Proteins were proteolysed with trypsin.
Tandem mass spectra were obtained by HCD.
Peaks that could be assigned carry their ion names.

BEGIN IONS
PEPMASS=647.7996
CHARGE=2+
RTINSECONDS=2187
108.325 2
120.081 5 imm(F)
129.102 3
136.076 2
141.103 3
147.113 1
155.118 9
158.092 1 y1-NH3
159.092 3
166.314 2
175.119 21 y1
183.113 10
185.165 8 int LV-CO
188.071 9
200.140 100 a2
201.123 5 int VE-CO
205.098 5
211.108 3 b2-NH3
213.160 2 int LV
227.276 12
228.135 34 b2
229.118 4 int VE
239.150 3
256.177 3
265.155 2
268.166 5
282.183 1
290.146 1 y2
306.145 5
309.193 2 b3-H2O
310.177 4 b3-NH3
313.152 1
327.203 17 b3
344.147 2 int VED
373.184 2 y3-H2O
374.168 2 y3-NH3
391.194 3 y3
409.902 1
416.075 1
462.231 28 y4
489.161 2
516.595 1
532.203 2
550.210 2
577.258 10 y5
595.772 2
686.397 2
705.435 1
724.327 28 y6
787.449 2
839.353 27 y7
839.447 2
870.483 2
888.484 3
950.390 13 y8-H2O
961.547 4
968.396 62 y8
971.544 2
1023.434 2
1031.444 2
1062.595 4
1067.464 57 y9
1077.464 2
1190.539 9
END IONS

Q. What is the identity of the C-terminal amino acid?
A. Arginine (R)

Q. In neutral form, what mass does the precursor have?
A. 1293.585 Da, i.e. (m/z − 1.00728) × 2.

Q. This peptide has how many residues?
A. It contains 11 residues.

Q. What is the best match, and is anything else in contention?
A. NLVEDFDATDR (prob. 99%)

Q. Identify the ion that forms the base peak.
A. m/z 200.140, ion a2, the first 2 residues (NL), charge 1+, minus CO.